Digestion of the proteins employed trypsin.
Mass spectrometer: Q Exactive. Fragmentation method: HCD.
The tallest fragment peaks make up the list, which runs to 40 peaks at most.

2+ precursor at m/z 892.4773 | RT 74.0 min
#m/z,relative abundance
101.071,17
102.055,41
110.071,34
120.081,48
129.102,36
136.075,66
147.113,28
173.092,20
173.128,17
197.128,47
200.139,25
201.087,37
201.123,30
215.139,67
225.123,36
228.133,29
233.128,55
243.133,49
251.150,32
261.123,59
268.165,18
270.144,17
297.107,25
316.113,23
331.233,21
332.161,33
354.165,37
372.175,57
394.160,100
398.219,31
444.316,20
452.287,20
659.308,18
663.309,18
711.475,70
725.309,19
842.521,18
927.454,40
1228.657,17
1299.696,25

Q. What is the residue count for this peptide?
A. 16 amino acid residues.

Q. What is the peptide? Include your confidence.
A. EIEIAEQEMPGIIALK
Confidence in the match: 99%
Competing matches: nothing close

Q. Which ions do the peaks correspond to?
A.
711.475  y7+
215.139  a2+
372.175  b3+
243.133  b2+
102.055  a1+
354.165  b3-H2O+
129.102  y1-H2O+
225.123  b2-H2O+
147.113  y1+
1299.696  y12+
331.233  y3+
452.287  int PGIIA
444.316  y4+
268.165  int PGI
842.521  y8+
1228.657  y11+
101.071  imm(Q)

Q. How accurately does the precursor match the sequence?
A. A theoretical m/z of 892.4791 puts the error at -2.1 ppm.

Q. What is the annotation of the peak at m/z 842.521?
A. m/z 842.521 = y8+; the last 8 residues (MPGIIALK), charge 1+.

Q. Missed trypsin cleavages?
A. There are none.

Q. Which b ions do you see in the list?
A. b2 and b3.